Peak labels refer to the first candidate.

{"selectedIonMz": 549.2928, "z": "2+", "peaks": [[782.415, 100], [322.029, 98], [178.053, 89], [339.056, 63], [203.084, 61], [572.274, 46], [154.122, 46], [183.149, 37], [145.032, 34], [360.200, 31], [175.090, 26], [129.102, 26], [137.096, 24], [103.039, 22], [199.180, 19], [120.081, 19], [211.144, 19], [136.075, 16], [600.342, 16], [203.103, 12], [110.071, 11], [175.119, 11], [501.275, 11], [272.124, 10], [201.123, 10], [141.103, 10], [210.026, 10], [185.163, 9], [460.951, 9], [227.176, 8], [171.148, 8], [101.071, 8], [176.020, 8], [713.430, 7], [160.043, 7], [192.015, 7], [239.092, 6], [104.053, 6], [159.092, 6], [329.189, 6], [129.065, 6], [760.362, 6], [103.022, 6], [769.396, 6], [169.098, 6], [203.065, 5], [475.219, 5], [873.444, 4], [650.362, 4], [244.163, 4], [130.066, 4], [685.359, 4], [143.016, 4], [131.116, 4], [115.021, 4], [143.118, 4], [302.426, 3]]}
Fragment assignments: y1 175.12; y3 360.20; y4 475.22; y5 572.27; y6 685.36; y7 782.42; b2 203.08; a2 175.09; imm. Q 101.07; imm. M 104.05
Putative peptide: MAIPLPDGQR
Conf.: 0.99
Alternatives: none close
Chemical formula: C47H80N14O14S
Error: +1.0 ppm
Matched intensity: 28%
Residues whose order the peaks leave open: M1-A2, G8-Q9

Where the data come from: Cleaved with trypsin. The mass spectrometer used for acquisition was Orbitrap Fusion. Peaks come from MaxQuant's processed lists, in which most multiply charged fragments are given as 1+.